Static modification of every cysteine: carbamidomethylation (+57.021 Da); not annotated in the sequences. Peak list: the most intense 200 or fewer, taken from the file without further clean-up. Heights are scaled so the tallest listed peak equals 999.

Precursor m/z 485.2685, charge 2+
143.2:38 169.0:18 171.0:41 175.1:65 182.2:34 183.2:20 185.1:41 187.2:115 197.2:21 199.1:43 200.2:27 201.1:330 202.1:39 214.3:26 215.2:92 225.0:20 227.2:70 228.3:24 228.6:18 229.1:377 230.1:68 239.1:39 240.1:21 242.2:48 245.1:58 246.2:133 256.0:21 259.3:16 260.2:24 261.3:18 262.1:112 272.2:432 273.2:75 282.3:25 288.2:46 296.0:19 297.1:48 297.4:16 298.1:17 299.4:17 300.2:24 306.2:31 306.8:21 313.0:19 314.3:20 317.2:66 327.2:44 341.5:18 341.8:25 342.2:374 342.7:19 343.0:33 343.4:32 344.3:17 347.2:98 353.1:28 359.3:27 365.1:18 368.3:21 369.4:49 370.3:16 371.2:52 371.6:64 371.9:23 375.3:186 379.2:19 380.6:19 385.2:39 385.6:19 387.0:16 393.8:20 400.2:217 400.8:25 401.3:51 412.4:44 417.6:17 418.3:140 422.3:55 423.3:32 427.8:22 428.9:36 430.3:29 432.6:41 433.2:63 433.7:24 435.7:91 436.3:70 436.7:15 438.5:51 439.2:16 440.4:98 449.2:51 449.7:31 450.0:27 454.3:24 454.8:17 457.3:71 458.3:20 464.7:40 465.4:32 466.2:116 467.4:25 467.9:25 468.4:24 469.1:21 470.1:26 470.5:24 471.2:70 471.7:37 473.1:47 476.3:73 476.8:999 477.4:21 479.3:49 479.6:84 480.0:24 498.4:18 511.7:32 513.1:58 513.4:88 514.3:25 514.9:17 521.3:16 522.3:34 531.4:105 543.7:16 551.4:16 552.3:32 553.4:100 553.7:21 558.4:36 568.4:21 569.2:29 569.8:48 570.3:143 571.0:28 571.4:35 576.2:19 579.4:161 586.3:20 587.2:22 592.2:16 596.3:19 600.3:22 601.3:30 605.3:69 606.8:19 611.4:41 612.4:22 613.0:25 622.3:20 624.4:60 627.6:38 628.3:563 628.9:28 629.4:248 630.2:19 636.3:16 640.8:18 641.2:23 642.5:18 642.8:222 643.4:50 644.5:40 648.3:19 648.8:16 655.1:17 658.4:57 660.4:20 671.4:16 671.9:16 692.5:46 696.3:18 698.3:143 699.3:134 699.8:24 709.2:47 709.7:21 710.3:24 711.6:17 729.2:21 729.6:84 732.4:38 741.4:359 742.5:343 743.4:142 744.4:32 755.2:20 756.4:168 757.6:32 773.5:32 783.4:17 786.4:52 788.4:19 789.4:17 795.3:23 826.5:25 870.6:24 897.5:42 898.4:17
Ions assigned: 175.1 [y1 +R]; 272.2 [y2 +P]; 400.2 [y3 +Q]; 513.4 [y4 +L]; 628.3 [y5 +D]; 741.4 [y6 +I]; 229.1 [b2 +DL]; 342.2 [b3 +I]; 457.3 [b4 +D]; 570.3 [b5 +L]; 698.3 [b6 +Q]; 552.3 [b5-H2O]; 201.1 [a2]; 458.3 [b4 iso1]; 514.3 [y4 iso1]
Candidate sequences:
* DLIDLQPR | 0.99
Modified residues: none
Elemental formula: C42H72N12O14
Calculated mass: 968.5291 Da
Precursor error: -6.8 ppm
Backbone bonds with an ion: 6 of 7
Protein match: Dynein-1, subspecies f (AB1Y20_002408, A0AB34JBM8)
Protein positions: 4455-4462
Protein's organism: Prymnesium parvum
Measured neutral mass: 968.522 Da

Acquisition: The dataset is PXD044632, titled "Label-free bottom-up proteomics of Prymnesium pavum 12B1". Organism: Prymnesium parvum. The sample: strain: 12B1; material: lyophilized cell pellet; extract: tryptic peptides (urea/SDS lysate). Digestion protease: trypsin. Fragmentation: CID; instrument: Orbitrap Fusion. Low-resolution MS/MS; allow 0.5 m/z on fragment masses.